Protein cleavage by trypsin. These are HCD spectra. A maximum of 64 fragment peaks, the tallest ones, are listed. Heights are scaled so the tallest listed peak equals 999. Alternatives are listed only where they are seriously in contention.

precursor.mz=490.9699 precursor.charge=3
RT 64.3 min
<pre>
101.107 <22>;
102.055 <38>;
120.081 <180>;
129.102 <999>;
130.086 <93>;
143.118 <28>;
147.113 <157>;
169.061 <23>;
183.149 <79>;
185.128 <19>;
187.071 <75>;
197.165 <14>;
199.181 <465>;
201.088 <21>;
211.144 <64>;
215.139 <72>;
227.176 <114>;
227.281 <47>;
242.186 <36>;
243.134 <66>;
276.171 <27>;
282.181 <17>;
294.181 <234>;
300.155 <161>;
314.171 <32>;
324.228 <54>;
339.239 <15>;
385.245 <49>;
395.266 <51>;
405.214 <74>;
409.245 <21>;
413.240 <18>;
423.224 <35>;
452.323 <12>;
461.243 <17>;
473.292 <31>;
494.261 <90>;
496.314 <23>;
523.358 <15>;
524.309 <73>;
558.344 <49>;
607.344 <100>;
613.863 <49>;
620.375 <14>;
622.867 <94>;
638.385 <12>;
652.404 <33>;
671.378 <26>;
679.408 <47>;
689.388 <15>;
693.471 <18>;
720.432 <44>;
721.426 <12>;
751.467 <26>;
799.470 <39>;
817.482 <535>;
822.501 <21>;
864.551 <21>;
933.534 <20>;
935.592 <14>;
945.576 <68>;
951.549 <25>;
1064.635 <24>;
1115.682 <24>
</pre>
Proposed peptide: ILEGLKPILAEFK
Conf.: very high, 99%
Calculated mass: 1469.8858 Da; Explained intensity: 93%; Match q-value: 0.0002; Observed mass: 1469.888 Da; Stretches of unproven order: none
What each peak is: immonium K = 101.11; immonium E = 102.06; immonium F = 120.08; y1-H2O = 129.10; y1-NH3 = 130.09; y1 = 147.11; int(EG-H2O) = 169.06; int(PI-CO) = 183.15; int(LA) = 185.13; int(EG) = 187.07; a2 = 199.18; int(AE) = 201.09; int(PI) = 211.14; int(LE-CO) = 215.14; b2 = 227.18; int(LK) = 242.19; int(LE) = 243.13; y2-H2O = 276.17; y2 = 294.18; int(LEG) = 300.16; int(LAE) = 314.17; int(PIL) = 324.23; int(LKP) = 339.24; a4 = 385.25; int(PILA) = 395.27; y3-H2O = 405.21; y7²⁺ = 409.25; b4 = 413.24; y3 = 423.22; int(LKPI) = 452.32; int(LAEF) = 461.24; y8²⁺ = 473.29; y4 = 494.26; int(PILAE) = 524.31; y10²⁺ = 558.34; y5 = 607.34; y11-H2O²⁺ = 613.86; y11²⁺ = 622.87; int(PILAEF) = 671.38; y12²⁺ = 679.41; y6 = 720.43; b7 = 751.47; y7-H2O = 799.47; y7 = 817.48; b8 = 864.55; y8 = 945.58; y10 = 1115.68